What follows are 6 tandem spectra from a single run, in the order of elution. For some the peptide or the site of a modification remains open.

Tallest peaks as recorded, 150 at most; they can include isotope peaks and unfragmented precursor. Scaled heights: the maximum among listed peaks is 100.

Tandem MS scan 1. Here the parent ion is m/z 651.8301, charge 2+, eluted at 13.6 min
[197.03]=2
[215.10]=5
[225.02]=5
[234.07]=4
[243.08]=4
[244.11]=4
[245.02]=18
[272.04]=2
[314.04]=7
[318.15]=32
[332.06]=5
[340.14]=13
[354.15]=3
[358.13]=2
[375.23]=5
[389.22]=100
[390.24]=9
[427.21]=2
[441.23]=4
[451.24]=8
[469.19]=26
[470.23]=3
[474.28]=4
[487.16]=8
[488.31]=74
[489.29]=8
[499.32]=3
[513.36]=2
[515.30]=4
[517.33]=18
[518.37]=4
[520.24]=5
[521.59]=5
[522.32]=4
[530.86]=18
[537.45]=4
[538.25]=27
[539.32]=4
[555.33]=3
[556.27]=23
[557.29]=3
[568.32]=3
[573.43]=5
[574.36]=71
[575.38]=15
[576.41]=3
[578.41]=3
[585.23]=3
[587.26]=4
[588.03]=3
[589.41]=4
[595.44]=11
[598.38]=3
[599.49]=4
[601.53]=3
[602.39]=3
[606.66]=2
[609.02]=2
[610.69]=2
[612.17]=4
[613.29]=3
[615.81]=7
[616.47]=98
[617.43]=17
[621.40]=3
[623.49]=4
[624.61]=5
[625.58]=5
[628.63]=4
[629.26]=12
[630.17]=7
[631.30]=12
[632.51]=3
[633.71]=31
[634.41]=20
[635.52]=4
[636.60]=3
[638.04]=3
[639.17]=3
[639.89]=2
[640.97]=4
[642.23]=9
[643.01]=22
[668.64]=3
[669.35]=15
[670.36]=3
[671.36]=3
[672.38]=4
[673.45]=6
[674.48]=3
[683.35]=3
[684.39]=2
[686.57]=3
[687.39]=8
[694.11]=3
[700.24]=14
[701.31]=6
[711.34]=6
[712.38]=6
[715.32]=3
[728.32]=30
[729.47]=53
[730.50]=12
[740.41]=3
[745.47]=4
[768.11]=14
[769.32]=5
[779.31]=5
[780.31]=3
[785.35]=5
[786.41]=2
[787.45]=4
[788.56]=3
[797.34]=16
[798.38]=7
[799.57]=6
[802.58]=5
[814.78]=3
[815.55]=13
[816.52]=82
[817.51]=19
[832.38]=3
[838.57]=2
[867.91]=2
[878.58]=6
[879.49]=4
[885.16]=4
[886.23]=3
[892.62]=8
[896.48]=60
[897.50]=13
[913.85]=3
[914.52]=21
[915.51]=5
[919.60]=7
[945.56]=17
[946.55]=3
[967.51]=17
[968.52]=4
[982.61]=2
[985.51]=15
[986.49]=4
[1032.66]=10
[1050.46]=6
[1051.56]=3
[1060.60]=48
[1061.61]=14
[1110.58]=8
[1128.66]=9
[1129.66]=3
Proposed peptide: ELDESLQVAE[Methyl]R - good
Ion assignments: 318.15 y2, 389.22 y3, 488.31 y4, 616.47 y5, 729.47 y6, 816.52 y7, 945.56 y8, 1060.60 y9, 530.86 y9^2, 358.13 b3, 574.36 b5, 687.39 b6, 815.55 b7, 914.52 b8, 985.51 b9, 1128.66 b10, 598.38 y5-H2O, 340.14 b3-H2O, 469.19 b4-H2O, 556.27 b5-H2O, 669.35 b6-H2O, 797.34 b7-H2O, 896.48 b8-H2O, 967.51 b9-H2O, 1110.58 b10-H2O, 643.01 p-H2O^2, 390.24 y3 isotope, 470.23 b4-H2O isotope, 489.29 y4 isotope, 557.29 b5-H2O isotope, 575.38 b5 isotope, 617.43 y5 isotope, 670.36 b6-H2O isotope, 730.50 y6 isotope, 817.51 y7 isotope, 915.51 b8 isotope, 946.55 y8 isotope, 986.49 b9 isotope, 1061.61 y9 isotope, 1129.66 b10 isotope

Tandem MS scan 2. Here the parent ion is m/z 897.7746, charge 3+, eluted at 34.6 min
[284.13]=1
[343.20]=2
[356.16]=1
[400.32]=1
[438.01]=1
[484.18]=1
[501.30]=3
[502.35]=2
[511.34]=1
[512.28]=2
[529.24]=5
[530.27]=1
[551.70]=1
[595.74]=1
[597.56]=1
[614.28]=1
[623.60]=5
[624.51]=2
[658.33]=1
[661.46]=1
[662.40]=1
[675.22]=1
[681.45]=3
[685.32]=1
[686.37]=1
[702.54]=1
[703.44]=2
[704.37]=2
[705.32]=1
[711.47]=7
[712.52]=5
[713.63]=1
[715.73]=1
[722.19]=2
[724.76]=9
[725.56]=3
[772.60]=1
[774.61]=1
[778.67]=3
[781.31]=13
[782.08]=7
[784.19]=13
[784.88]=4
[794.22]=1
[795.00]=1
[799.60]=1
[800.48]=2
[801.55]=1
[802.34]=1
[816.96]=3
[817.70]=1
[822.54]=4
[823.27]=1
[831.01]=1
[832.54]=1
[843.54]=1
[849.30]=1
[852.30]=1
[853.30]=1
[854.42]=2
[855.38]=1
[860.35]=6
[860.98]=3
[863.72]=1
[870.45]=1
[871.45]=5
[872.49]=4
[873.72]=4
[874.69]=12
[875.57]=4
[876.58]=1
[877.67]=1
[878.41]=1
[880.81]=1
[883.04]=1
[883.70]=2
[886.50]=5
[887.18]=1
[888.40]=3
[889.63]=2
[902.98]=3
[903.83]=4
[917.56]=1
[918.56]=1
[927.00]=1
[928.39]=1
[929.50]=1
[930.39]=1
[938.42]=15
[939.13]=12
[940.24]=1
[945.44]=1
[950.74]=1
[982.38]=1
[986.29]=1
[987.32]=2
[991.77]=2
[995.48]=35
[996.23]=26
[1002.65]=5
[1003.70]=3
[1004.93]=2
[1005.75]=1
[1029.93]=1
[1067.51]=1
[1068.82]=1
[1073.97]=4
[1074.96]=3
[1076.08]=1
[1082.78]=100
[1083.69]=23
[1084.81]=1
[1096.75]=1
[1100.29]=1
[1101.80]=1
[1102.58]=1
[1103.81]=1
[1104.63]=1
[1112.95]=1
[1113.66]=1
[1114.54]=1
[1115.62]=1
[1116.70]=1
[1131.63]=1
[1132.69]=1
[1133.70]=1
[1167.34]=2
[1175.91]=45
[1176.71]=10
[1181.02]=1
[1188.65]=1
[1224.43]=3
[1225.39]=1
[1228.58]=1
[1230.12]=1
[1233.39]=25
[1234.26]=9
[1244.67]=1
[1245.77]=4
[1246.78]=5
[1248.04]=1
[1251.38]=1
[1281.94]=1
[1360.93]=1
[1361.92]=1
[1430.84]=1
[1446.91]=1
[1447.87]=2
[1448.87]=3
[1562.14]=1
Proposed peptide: unassigned

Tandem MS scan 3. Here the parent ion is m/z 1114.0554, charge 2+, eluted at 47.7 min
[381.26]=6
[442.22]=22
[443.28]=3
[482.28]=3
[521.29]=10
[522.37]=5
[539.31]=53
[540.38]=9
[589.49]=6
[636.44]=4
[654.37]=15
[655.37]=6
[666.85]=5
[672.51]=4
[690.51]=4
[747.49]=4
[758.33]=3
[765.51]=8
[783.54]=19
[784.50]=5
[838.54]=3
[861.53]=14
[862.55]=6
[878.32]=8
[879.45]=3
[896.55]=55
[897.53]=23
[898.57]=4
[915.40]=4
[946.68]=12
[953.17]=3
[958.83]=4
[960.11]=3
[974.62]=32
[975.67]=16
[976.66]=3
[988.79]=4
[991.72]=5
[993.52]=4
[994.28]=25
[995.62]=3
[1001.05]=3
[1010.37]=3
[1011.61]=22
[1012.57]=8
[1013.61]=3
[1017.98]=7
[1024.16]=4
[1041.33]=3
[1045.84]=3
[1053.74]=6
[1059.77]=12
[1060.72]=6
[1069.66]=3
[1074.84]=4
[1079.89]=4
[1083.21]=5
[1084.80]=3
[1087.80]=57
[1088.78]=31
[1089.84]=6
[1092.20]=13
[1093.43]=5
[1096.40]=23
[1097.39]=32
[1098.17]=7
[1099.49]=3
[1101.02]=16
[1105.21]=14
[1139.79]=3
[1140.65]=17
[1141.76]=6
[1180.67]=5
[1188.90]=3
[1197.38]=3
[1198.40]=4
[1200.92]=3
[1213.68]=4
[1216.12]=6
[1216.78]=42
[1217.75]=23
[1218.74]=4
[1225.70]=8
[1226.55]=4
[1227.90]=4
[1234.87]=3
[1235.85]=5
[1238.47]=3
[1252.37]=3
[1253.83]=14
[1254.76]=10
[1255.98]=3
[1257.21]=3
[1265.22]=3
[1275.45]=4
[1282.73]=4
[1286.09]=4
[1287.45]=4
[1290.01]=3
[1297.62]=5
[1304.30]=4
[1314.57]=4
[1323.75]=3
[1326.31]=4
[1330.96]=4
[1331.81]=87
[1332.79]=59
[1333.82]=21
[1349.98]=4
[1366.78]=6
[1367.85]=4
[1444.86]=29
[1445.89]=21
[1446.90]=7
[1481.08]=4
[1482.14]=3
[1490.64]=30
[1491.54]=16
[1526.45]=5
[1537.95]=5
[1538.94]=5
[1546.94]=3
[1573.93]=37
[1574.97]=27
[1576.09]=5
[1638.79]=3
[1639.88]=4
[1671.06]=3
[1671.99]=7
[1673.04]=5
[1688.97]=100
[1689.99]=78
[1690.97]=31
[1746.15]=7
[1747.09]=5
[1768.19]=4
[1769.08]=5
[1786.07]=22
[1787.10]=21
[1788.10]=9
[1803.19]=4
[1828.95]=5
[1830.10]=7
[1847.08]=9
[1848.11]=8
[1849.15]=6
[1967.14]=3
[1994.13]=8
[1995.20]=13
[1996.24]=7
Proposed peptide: [Carbamidomethyl]-RLDFTGNLIEDIEDGTFSK - fair
Ion assignments: 381.26 y3, 539.31 y5, 654.37 y6, 783.54 y7, 896.55 y8, 1011.61 y9, 1140.65 y10, 1253.83 y11, 1366.78 y12, 1537.95 y14, 1786.07 y16, 589.49 b4, 690.51 b5, 747.49 b6, 861.53 b7, 974.62 b8, 1087.80 b9, 1216.78 b10, 1331.81 b11, 1444.86 b12, 1573.93 b13, 1688.97 b14, 1847.08 b16, 1994.13 b17, 636.44 y6-H2O, 765.51 y7-H2O, 993.52 y9-H2O, 672.51 b5-H2O, 1069.66 b9-H2O, 1671.99 b14-NH3, 1828.95 b16-H2O, 946.68 a8, 1059.77 a9, 1105.21 p-H2O^2, 540.38 y5 isotope, 655.37 y6 isotope, 784.50 y7 isotope, 862.55 b7 isotope, 897.53 y8 isotope, 975.67 b8 isotope, 1012.57 y9 isotope, 1088.78 b9 isotope, 1141.76 y10 isotope, 1217.75 b10 isotope, 1254.76 y11 isotope, 1332.79 b11 isotope, 1367.85 y12 isotope, 1445.89 b12 isotope, 1538.94 y14 isotope, 1574.97 b13 isotope, 1673.04 b14-NH3 isotope, 1689.99 b14 isotope, 1787.10 y16 isotope, 1848.11 b16 isotope, 1995.20 b17 isotope

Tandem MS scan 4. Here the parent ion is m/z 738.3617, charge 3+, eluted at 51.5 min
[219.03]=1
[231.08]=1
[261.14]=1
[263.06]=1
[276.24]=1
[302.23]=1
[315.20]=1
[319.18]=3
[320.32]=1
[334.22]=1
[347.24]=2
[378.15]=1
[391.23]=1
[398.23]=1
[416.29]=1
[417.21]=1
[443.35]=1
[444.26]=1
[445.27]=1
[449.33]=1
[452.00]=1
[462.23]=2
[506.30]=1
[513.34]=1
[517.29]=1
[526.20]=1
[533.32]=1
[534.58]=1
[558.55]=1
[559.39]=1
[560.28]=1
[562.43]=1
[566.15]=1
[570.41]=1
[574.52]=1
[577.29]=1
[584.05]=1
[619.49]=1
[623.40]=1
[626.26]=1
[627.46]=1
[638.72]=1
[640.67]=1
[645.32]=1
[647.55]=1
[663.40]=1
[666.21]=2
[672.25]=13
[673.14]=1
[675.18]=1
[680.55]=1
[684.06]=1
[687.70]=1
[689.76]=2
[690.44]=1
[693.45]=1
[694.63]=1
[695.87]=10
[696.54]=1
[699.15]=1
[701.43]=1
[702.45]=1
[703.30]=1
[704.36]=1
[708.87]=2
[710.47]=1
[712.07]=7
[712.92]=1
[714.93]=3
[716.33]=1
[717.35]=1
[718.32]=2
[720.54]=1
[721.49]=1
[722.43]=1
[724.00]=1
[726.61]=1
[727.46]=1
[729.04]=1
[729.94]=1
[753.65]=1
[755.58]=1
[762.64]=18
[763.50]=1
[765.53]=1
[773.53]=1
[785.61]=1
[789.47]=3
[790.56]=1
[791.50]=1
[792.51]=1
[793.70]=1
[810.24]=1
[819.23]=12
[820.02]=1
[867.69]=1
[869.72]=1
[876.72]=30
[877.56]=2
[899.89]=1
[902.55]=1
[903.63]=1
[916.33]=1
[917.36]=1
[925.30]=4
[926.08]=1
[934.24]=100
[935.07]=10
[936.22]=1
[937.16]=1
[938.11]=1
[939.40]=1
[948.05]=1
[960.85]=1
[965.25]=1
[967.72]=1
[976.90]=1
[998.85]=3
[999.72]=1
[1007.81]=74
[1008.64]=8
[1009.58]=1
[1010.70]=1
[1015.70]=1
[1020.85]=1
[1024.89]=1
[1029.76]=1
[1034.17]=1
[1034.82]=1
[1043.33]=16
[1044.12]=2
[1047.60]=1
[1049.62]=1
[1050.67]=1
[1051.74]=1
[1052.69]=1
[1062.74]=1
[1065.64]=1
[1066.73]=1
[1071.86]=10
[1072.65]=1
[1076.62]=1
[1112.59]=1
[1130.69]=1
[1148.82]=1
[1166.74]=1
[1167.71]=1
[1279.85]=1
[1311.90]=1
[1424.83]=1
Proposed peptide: AGAFDDLTE[Methyl]LTYLYLDHNK - tentative
Ion assignments: 789.47 y6, 712.07 y11^2, 762.64 y12^2, 819.23 y13^2, 876.72 y14^2, 934.24 y15^2, 1007.81 y16^2, 1043.33 y17^2, 695.87 y17^3, 1071.86 y18^2, 714.93 y18^3, 462.23 b5, 319.18 a4, 672.25 b7-H2O or y16^3, 790.56 y6 isotope

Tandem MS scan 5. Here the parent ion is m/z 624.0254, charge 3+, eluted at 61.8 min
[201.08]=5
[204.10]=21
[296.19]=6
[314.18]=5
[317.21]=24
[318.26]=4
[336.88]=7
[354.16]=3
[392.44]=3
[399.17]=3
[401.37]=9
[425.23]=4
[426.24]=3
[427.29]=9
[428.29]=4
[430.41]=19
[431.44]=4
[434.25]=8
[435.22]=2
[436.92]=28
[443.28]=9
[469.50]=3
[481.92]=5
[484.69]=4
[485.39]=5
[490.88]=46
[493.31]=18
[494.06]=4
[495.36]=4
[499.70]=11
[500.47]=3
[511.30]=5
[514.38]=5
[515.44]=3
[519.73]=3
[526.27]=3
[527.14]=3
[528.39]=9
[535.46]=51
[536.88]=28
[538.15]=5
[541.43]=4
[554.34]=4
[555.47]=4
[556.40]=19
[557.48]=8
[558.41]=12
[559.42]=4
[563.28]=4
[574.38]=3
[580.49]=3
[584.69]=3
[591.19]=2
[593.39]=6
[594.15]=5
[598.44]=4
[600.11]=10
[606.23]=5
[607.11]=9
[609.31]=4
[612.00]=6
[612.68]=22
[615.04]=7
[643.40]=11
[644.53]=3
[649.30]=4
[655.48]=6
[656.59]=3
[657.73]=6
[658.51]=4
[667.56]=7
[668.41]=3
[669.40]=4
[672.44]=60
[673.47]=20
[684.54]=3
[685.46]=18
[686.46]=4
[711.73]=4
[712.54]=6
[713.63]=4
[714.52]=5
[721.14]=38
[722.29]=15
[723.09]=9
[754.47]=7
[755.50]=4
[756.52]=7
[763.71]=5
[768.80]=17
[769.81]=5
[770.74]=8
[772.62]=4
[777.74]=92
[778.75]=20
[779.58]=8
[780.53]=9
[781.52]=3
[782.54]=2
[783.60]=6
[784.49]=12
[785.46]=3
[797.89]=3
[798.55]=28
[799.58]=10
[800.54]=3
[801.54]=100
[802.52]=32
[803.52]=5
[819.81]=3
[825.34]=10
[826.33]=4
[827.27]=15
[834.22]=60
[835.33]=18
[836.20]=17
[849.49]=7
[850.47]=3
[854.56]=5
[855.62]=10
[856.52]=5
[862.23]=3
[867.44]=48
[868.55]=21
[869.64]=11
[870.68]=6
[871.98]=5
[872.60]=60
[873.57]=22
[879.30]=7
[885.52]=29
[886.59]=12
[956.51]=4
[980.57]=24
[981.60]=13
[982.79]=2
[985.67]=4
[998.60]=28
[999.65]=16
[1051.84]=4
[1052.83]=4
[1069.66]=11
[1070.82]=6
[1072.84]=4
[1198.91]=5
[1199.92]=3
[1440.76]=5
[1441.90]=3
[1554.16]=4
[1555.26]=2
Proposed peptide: unidentified

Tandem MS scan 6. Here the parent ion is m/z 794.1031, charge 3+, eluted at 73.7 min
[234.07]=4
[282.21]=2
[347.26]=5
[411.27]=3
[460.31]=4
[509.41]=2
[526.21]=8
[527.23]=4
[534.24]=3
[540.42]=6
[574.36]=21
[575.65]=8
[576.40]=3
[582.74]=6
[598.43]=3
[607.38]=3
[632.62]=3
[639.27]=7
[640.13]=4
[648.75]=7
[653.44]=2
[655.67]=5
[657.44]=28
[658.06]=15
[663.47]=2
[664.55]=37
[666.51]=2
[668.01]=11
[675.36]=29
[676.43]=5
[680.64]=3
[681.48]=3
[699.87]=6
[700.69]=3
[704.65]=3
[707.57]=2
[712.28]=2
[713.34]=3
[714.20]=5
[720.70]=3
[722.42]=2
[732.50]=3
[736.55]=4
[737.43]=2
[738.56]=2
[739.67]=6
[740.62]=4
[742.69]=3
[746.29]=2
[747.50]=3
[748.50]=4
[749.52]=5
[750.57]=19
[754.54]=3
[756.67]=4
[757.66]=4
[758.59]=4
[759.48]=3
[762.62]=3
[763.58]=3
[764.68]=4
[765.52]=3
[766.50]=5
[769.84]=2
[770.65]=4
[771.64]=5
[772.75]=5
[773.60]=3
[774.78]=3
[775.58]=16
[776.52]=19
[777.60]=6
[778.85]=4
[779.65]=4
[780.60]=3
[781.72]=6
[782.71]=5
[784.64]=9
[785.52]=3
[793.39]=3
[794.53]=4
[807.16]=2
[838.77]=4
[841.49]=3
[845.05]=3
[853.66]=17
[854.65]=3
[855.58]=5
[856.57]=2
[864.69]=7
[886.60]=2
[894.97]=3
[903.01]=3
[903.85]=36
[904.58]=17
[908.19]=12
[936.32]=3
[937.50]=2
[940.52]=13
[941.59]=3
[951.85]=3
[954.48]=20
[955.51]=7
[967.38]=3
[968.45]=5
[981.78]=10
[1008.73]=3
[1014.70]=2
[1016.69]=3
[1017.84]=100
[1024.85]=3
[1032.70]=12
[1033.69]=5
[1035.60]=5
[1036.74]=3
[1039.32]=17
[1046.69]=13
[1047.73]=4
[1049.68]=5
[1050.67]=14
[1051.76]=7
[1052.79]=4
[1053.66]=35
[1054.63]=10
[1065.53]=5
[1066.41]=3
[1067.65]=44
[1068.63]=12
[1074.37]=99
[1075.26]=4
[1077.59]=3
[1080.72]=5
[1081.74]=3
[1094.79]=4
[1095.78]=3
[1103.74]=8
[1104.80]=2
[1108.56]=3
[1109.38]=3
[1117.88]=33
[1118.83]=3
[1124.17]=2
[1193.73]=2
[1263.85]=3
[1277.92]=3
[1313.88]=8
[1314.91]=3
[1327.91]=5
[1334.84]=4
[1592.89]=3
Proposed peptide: VPTADLE[Methyl]DVLPLAEDITNILSK - tentative; VPTAD[Methyl]LEDVLPLAEDITNILSK - speculative; VPTADLEDVLPLAE[Methyl]DITNILSK - speculative
Positional isomers that this scan does not fully resolve.
Ion assignments for the first candidate: 347.26 y3, 460.31 y4, 574.36 y5, 675.36 y6, 1032.70 y9, 1103.74 y10, 1313.88 y12, 855.58 b8, 954.48 b9, 1067.65 b10, 1592.89 b15, 853.66 b16^2, 1017.84 b19^2, 1074.37 b20^2, 1117.88 b21^2, 657.44 y12^2 or y6-H2O, 903.85 b17^2 or y8, 940.52 y17-NH3^2 or y17-H2O^2, 676.43 y6 isotope, 856.57 b8 isotope, 955.51 b9 isotope, 1033.69 y9 isotope, 1068.63 b10 isotope, 1104.80 y10 isotope, 1314.91 y12 isotope

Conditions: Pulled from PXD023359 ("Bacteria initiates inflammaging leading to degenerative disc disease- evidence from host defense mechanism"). The material is from Homo sapiens. Pulverised disc tissue was extracted with RIPA then 2% SDS buffer, precipitated, separated by SDS-PAGE and cut into gel bands, digested in-gel with trypsin, cleaned on C18, and analysed by LC-MS/MS on an LTQ Orbitrap Velos. Conditions of this sample: clinical group: normal disc. Proteolytic enzyme: trypsin. Fragmentation was carried out by CID, with LTQ Orbitrap Velos as the instrument. Expect fragment mass errors of up to 0.5 m/z.